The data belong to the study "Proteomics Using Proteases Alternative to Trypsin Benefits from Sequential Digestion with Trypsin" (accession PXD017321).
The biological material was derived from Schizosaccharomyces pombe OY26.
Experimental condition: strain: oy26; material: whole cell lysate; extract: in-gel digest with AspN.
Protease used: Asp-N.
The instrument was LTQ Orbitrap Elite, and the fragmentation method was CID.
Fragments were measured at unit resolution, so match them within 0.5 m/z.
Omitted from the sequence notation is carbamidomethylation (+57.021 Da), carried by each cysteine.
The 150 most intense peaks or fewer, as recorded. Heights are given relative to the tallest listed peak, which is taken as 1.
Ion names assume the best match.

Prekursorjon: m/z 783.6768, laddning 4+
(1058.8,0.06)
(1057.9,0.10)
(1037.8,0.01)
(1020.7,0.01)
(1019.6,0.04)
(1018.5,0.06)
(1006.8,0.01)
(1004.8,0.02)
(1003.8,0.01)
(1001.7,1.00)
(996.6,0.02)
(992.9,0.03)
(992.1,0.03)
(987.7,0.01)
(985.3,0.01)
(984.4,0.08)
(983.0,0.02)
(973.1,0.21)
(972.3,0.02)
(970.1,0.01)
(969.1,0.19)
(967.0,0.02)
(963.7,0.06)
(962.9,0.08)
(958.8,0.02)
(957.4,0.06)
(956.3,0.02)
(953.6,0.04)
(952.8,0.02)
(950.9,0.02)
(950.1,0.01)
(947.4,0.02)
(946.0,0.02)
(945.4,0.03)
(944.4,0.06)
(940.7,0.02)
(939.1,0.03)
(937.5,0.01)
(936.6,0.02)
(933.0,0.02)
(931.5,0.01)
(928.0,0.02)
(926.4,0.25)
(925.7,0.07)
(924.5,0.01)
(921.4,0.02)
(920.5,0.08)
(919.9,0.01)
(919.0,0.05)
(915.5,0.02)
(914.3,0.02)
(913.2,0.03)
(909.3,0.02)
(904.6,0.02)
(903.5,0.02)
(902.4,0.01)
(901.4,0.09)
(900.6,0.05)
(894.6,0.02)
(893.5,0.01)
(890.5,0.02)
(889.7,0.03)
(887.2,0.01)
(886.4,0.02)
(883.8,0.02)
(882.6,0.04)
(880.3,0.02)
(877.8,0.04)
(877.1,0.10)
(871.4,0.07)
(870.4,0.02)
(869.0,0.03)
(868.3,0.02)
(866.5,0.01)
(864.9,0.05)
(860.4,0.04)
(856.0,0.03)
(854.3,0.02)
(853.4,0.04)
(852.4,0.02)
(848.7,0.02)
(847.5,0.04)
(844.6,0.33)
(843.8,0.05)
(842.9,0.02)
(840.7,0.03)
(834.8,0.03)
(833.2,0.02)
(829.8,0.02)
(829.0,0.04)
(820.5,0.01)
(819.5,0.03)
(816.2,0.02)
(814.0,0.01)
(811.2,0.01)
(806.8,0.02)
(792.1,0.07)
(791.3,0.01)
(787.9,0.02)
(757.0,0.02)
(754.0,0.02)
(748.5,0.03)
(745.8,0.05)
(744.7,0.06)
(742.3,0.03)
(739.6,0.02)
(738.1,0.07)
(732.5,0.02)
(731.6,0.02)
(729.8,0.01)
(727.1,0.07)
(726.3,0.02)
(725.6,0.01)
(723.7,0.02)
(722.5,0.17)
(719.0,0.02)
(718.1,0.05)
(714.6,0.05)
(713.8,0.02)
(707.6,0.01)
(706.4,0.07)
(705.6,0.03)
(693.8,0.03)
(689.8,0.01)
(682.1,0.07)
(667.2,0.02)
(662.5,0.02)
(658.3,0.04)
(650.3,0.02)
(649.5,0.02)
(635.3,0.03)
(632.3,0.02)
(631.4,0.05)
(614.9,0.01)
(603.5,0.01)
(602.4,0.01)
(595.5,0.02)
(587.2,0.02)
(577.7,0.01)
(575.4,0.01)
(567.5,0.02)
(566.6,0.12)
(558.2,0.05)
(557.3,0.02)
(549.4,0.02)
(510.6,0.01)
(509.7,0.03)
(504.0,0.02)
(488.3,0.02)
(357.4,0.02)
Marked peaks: y5 631.4; y20 2+ 1057.9; b9 1018.5; b10 2+ 566.6; b17-H2O 2+ or y25 3+ 877.1; y5 13C 632.3; b9 13C 1019.6
Potential peptides:
1. DIQFAKNSNLGGSLLVLTGVSKEEEILEK: very strong
Formula: C138H231N35O47
Calculated mass: 3130.6762 Da
Precursor mass error: +0.6 ppm
Bond coverage: 3 of 28
Source protein: 4-nitrophenylphosphatase (pho2, Q00472)
Residues: 250-278
Protein's organism: Schizosaccharomyces pombe
Observed mass: 3130.678 Da
Stretches of unproven order: D1-N9, G11-E24, E25-K29